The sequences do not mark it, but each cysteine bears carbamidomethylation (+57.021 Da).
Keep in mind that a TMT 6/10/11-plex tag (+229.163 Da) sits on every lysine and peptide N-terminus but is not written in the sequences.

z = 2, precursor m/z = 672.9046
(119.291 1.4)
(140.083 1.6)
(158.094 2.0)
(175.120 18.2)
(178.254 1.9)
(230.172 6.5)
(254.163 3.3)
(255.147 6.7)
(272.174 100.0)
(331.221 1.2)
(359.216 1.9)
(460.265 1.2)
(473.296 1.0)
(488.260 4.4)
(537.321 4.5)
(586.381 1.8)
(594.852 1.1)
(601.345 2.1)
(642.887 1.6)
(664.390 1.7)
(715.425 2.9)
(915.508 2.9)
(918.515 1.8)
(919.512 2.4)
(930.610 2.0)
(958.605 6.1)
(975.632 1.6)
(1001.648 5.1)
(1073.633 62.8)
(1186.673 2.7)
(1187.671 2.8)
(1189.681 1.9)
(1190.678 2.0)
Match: EELKDPR
Match confidence: confident, 99%
Chemical formula: C53[13C]8H103N13[15N]2O18
Error: +9.8 ppm
Bonds covered: 6 of 6
Protein's organism: Desulfitobacterium hafniense
Stretches of unproven order: none
Ions assigned:
158.094: y1-NH3
175.120: y1
230.172: cleaved tag
254.163: y2-H2O
255.147: y2-NH3
272.174: y2
331.221: a1
359.216: b1
460.265: a2
473.296: internal KD
488.260: b2
537.321: b5++
586.381: internal LKD
601.345: b3
664.390: prec-NH3++
715.425: internal ELKD
930.610: a4
958.605: b4
1073.633: b5

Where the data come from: The sample under study is from Desulfitobacterium hafniense DCB-2. Digestion of the proteins employed trypsin. Instrument: Orbitrap Fusion Lumos, HCD.